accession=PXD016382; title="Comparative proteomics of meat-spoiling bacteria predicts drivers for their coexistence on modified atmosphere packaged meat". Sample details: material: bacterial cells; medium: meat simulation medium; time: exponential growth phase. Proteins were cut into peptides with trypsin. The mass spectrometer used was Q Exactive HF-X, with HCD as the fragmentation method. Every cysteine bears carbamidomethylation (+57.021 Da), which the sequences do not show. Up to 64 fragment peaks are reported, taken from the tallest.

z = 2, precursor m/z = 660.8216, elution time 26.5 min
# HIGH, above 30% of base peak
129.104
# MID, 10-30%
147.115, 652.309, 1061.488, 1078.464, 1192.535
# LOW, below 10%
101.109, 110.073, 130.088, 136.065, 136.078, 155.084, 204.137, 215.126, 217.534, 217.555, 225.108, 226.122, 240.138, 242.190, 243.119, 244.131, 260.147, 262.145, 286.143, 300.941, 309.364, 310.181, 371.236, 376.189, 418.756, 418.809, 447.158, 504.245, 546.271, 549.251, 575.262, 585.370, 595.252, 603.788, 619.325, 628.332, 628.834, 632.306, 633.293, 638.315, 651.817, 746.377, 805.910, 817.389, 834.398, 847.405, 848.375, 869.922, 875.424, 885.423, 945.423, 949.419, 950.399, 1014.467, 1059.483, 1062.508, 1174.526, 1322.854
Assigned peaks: 101.109 -> a1; 129.104 -> y1-H2O; 130.088 -> y1-NH3; 147.115 -> y1; 243.119 -> b2-NH3; 244.131 -> y2-H2O; 260.147 -> b2; 262.145 -> y2; 376.189 -> y3; 504.245 -> y4; 575.262 -> b5; 633.293 -> y5; 651.817 -> precursor-H2O^2+; 652.309 -> precursor-NH3^2+; 746.377 -> y6; 817.389 -> b7; 875.424 -> y7; 1059.483 -> b9; 1061.488 -> y9; 1174.526 -> b10; 1192.535 -> y10
Peptide call: KMGEELEQNDK
P(correct): 0.99
Precursor error: +19.6 ppm; Intensity explained: 59%; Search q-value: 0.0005; From protein: ATP-dependent helicase/deoxyribonuclease subunit B (addB, A0A2X0QQK9); Residues: 1150-1160; Precursor neutral mass: 1319.629 Da; Order not fixed by the main ion series: G3-E4